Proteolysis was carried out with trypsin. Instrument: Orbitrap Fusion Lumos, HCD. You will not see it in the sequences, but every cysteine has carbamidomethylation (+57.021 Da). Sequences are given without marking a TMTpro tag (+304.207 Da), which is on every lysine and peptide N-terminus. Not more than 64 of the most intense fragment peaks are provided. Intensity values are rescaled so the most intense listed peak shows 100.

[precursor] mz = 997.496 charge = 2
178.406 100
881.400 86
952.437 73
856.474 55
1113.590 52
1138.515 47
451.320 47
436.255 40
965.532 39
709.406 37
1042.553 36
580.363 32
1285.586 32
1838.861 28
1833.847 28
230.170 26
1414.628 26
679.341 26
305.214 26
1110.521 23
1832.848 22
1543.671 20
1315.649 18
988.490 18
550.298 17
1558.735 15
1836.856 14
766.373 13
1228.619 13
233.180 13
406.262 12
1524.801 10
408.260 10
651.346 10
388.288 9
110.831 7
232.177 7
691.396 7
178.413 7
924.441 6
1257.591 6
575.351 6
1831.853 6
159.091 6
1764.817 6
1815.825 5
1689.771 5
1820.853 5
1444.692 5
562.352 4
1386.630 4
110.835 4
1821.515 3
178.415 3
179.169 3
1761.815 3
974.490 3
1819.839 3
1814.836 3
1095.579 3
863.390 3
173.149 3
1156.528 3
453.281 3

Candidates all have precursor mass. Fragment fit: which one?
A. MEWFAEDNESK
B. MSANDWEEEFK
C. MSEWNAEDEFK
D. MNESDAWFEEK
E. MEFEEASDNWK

D - MNESDAWFEEK. Series b and y, matched ions: 4 for A, 6 for B, 6 for C, 20 for D and 4 for E.

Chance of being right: 0.99
What each peak is: y1 at 451.320 | y2 at 580.363 | y3 at 709.406 | y4 at 856.474 | y5 at 1042.553 | y6 at 1113.590 | y7 at 1228.619 | y8 at 1315.649 | y9 at 1444.692 | y10 at 1558.735 | b1 at 436.255 | b2 at 550.298 | b3 at 679.341 | b4 at 766.373 | b5 at 881.400 | b6 at 952.437 | b7 at 1138.515 | b8 at 1285.586 | b9 at 1414.628 | b10 at 1543.671 | y2-H2O at 562.352 | y3-H2O at 691.396 | y6-H2O at 1095.579 | b5-H2O at 863.390 | a1 at 408.260 | a3 at 651.346 | a6 at 924.441 | a7 at 1110.521 | a8 at 1257.591 | a9 at 1386.630 | prec-H2O++ at 988.490 | imm. W at 159.091 | cleaved tag at 305.214